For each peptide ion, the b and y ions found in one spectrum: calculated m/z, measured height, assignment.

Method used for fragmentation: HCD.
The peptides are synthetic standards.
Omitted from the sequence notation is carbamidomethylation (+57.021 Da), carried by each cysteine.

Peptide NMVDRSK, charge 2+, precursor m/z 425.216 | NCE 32
147.113 60 y1
246.091 160 b2
302.674 80 y5++
345.159 40 b3
368.195 150 y6++
390.246 140 y3
505.273 380 y4
604.341 999 y5
735.382 180 y6

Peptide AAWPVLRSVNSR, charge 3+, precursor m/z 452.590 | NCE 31
143.081 30 b2
159.092 290 W immonium
175.119 20 y1
416.243 40 y7++
465.778 50 y8++
514.304 999 y9++
562.294 20 y5
607.344 230 y10++
642.862 50 y11++

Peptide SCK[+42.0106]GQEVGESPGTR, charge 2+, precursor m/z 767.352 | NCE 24
175.119 40 y1
248.070 140 b2
333.188 30 y3
418.175 300 b3
430.241 539 y4
475.197 110 b4
517.273 539 y5
603.255 140 b5
643.820 450 y12++
646.315 110 y6
703.337 999 y7
723.836 70 y13++
732.298 240 b6
802.405 440 y8
831.367 320 b7
888.388 30 b8
931.448 420 y9
1017.431 200 b9
1059.506 140 y10
1104.463 180 b10
1116.528 659 y11
1286.634 190 y12

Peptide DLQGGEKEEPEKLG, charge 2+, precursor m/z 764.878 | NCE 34
189.123 350 y2
229.118 999 b2
317.218 949 y3
357.177 400 b3
414.198 200 b4
446.261 90 y4
471.220 110 b5
542.251 20 b10++
543.314 769 y5
586.793 120 y11++
600.262 190 b6
650.823 160 y12++
670.820 40 b12++
672.356 120 y6
707.365 50 y13++
727.362 569 b13++
728.357 70 b7
801.399 90 y7
857.400 390 b8
929.494 150 y8
986.443 909 b9
1058.536 60 y9
1083.495 80 b10
1115.558 130 y10
1172.579 599 y11
1212.538 529 b11
1300.638 60 y12
1340.633 50 b12

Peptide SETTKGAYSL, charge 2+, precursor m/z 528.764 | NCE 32
132.102 709 y1
217.082 889 b2
219.134 999 y2
318.130 90 b3
338.169 10 b7++
370.203 30 y7++
382.197 50 y3
419.177 20 b4
510.256 20 y5
547.272 40 b5
604.294 150 b6
638.351 250 y6
675.331 310 b7
739.398 250 y7
838.394 270 b8
840.446 869 y8
925.426 140 b9
969.489 20 y9

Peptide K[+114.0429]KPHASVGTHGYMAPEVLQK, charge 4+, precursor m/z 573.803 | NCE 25
147.113 190 y1
275.171 100 y2
303.180 210 b4++
338.698 220 b5++
357.213 490 y6++
382.214 100 b6++
386.544 140 b10+++
388.255 80 y3
392.732 80 y7++
405.551 380 b11+++
431.748 40 b7++
459.906 859 b12+++
487.324 110 y4
503.586 649 b13+++
510.783 70 b9++
527.265 979 b14+++
563.287 100 y16+++
568.294 210 y10++
579.312 250 b10++
602.630 240 b16+++
605.352 50 b4
607.823 160 b11++
635.653 110 b17+++
636.824 60 y11++
641.324 170 y18+++
684.023 80 y19+++
689.355 170 b12++
713.419 999 y6
715.858 130 y13++
754.875 250 b13++
765.393 140 y14++
784.456 360 y7
790.394 509 b14++
808.909 370 y15++
844.427 290 y16++
903.441 320 b16++
915.497 420 y8
952.975 270 b17++
961.483 120 y18++
1078.560 80 y9
1135.582 160 y10

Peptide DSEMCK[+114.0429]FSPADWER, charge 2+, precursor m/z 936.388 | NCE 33
175.119 180 y1
203.066 60 b2
304.162 70 y2
332.109 320 b3
463.149 100 b4
490.241 450 y3
605.268 90 y4
623.180 60 b5
625.302 40 y9++
676.305 60 y5
705.317 90 y10++
773.358 779 y6
860.390 929 y7
865.318 60 b6
1007.458 999 y8
1249.596 330 y9
1409.627 250 y10
1540.667 70 y11

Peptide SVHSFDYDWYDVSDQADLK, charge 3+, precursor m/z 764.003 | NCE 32
147.113 150 y1
187.108 170 b2
260.197 250 y2
324.167 250 b3
337.151 10 b6++
375.224 150 y3
411.199 160 b4
438.227 20 y8++
446.261 150 y4
476.196 60 b8++
558.267 60 b5
569.235 70 b9++
574.320 170 y5
650.767 20 b10++
673.294 280 b6
689.346 220 y6
708.281 30 b11++
776.378 959 y7
809.357 20 y13++
836.357 160 b7
875.447 360 y8
951.384 999 b8
990.474 689 y9
1137.464 310 b9
1153.537 220 y10
1300.527 30 b10
1339.616 10 y11
1415.554 150 b11

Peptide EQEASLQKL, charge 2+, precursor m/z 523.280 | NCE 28
132.102 362 y1
258.108 220 b2
260.197 856 y2
388.255 263 y3
457.733 110 b8++
501.340 296 y4
588.372 922 y5
659.409 714 y6
788.451 999 y7
914.458 220 b8

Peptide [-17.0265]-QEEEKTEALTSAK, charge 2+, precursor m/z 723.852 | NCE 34
147.113 539 y1
218.150 450 y2
241.082 460 b2
305.182 579 y3
360.200 10 y7++
370.124 270 b3
406.230 579 y4
464.698 20 b8++
474.772 230 y9++
499.167 90 b4
519.314 240 y5
539.293 80 y10++
571.764 50 b10++
590.351 340 y6
603.814 60 y11++
627.262 60 b5
719.393 370 y7
728.310 190 b6
820.441 999 y8
857.352 140 b7
928.389 280 b8
948.536 280 y9
1041.474 90 b9
1077.579 70 y10
1142.521 20 b10
1206.621 20 y11
1229.553 20 b11
1300.590 20 b12